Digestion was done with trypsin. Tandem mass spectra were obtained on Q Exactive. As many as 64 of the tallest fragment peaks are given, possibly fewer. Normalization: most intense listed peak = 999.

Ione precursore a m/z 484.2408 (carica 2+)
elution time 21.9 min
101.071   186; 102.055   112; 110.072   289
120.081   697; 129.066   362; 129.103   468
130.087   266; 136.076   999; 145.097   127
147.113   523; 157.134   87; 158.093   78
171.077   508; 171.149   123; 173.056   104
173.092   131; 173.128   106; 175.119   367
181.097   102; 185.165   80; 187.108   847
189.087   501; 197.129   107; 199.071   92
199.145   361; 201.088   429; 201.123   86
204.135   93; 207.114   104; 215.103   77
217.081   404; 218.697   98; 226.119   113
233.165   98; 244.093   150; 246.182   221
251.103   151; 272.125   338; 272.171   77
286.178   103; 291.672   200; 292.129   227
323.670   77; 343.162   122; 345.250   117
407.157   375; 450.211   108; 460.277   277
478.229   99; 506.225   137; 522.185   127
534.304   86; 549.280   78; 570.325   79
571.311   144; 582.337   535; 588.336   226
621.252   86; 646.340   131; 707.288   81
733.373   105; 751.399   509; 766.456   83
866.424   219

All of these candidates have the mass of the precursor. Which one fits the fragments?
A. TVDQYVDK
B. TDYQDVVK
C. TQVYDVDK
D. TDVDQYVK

Chosen: B (TDYQDVVK).

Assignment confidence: 99%
Assignments: 101.07 = imm Q, 129.10 = y1-H2O, 130.09 = y1-NH3, 136.08 = imm Y, 147.11 = y1, 189.09 = a2, 199.07 = b2-H2O, 217.08 = b2, 246.18 = y2, 343.16 = internal-QDV, 345.25 = y3, 407.16 = internal-DYQ, 460.28 = y4, 506.23 = internal-YQDV, 522.19 = internal-DYQD, 570.33 = y5-H2O, 571.31 = y5-NH3, 588.34 = y5, 751.40 = y6, 866.42 = y7